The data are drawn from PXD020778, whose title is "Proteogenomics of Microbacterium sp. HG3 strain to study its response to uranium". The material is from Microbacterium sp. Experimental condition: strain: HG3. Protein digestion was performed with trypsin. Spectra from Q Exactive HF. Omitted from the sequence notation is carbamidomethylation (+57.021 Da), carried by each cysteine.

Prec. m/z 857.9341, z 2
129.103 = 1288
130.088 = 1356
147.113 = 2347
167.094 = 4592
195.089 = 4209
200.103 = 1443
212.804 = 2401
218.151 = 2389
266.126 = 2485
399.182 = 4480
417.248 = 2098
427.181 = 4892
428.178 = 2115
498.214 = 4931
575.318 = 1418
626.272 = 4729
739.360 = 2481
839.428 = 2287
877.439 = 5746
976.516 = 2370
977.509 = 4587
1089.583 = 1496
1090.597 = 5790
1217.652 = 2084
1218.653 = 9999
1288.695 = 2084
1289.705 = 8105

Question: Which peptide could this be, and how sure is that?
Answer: TMGHAGAIVSGSAGTAQAK
Conf.: 99%

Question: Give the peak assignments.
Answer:
| m/z | ion |
|---|---|
| 147.11 | y1 |
| 218.15 | y2 |
| 417.25 | y4 |
| 575.32 | y6 |
| 877.44 | y10 |
| 976.52 | y11 |
| 1089.58 | y12 |
| 1217.65 | y14 |
| 1288.70 | y15 |
| 427.18 | b4 |
| 498.21 | b5 |
| 626.27 | b7 |
| 739.36 | b8 |
| 129.10 | y1-18 |
| 130.09 | y1-17 |
| 399.18 | a4 |
| 167.09 | internal GH-28 |
| 195.09 | internal GH |
| 200.10 | internal AQ |
| 266.13 | internal GHA |

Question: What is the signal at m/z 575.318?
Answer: That's y6 at m/z 575.318, in other words the last 6 residues (GTAQAK), charge 1+.